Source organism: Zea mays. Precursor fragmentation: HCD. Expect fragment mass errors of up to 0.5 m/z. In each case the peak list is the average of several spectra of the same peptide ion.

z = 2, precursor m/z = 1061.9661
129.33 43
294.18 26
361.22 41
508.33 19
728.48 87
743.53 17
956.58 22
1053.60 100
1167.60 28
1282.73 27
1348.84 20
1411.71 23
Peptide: FYQSWEDNPDIGFVMM[+15.9949]K - 0.70 / FYQSWEDNPDIGFVM[+15.9949]MK - 0.20
Ion assignments (best match): 129.33 [y1-H2O+]; 294.18 [y2+]; 508.33 [b4-H2O+]; 728.48 [y6+]; 956.58 [y8+ or b7+]; 1053.60 [y9+]; 1167.60 [b9+ or y10+]; 1282.73 [y11+]; 1411.71 [y12+]